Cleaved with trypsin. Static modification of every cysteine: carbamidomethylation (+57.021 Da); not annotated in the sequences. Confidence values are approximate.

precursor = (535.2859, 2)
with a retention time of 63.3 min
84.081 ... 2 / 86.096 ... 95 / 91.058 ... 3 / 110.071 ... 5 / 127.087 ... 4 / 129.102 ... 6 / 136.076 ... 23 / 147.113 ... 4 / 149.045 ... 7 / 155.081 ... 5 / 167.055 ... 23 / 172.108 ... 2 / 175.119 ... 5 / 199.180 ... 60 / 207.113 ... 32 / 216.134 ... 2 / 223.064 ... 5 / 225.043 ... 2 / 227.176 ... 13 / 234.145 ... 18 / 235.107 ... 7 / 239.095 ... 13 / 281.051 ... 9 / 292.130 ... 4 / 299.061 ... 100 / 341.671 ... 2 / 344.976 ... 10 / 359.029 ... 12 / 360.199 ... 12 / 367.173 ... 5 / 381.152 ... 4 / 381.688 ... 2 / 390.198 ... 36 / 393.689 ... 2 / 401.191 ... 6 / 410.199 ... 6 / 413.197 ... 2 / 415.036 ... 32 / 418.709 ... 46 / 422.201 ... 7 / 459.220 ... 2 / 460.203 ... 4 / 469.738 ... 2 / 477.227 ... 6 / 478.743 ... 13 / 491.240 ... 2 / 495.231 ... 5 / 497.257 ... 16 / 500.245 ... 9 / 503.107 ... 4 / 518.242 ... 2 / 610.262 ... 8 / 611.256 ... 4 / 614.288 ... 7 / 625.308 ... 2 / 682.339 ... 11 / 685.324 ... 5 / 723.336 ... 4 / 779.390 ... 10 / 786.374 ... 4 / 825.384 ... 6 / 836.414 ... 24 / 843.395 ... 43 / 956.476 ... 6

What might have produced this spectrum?
IIGTAHQDSK
Est. probability: 99%

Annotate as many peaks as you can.
84.081 immonium K-NH3, 86.096 immonium L/I, 110.071 immonium H, 129.102 y1-H2O, 147.113 y1, 199.180 a2, 216.134 y2-H2O, 227.176 b2, 234.145 y2, 367.173 internal GTAH, 381.152 internal HQD, 393.689 y7++, 410.199 b8-NH3++, 413.197 y8-H2O++, 422.201 y8++, 459.220 y4-H2O, 460.203 y4-NH3, 469.738 y9-H2O++, 477.227 y4, 478.743 y9++, 614.288 y5, 685.324 y6, 786.374 y7, 825.384 y8-H2O, 836.414 b8, 843.395 y8, 956.476 y9
Another precursor seems to contribute: AYGPGQHGQR/2 at m/z 535.76, with 175.119 y1, 235.107 b2, 292.130 b3, 360.199 y3, 497.257 y4, 682.339 y6, 779.390 y7